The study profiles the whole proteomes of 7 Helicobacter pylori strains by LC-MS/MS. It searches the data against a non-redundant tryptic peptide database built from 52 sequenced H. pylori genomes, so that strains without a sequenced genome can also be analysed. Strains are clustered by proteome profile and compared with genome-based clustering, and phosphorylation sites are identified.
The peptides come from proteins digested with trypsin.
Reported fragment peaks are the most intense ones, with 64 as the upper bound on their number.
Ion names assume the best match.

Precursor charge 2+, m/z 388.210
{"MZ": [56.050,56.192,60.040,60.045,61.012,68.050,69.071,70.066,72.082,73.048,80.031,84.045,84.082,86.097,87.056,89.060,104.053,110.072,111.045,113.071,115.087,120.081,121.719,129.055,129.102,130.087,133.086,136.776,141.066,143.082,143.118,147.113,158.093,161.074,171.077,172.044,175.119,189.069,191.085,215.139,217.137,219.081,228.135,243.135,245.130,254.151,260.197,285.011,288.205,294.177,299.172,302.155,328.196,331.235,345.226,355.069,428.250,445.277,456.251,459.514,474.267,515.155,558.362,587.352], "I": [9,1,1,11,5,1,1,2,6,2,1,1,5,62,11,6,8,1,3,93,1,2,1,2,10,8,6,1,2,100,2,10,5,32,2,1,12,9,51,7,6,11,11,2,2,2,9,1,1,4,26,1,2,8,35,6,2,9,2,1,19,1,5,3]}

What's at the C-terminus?
That is arginine (R).

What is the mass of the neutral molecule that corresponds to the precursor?
From (m/z − 1.00728) × 2 we get 774.405 Da.

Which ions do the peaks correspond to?
175.119,y1
288.205,y2
345.226,y3
474.267,y4
587.352,y5
294.177,y5(2+)
189.069,b2
302.155,b3
158.093,y1-NH3
328.196,y3-NH3
456.251,y4-H2O
161.074,a2
84.045,immonium E-H2O
86.097,immonium L/I
104.053,immonium M

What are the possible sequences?
1. GMLEGIR (0.98)

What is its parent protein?
UDP-MurNac-pentapeptide presynthetase MurF (B0X41_08405, A0AB36K9H4, Helicobacter pylori), residues 396 to 402; it is shared, with other genes numbering 35.